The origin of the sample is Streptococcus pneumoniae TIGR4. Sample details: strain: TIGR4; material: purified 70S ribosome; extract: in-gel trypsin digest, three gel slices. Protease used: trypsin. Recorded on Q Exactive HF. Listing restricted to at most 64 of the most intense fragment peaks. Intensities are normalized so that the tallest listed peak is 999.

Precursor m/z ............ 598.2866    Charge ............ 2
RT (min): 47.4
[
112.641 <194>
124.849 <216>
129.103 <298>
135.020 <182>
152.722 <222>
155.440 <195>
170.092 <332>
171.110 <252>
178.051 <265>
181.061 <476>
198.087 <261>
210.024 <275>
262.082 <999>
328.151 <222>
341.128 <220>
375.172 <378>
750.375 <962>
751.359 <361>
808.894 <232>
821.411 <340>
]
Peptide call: NM[Oxidation]LAPETFEK
Confidence: 0.90
Formula: C52H82N12O18S
Calculated monoisotopic mass: 1194.5591 Da
Explained intensity: 50%
Cleavages seen: 3 of 9
Protein: Phosphoenolpyruvate carboxylase (ppc, Q97QX6)
Protein's organism: Streptococcus pneumoniae
Measured neutral mass: 1194.559 Da
Stretches of unproven order: N1-M2, P5-K10
Fragment matches:
y6 750.375
y7 821.411
b2 262.082
b3 375.172
y1-H2O 129.103
b2-CH4SO 198.087
PET internal 328.151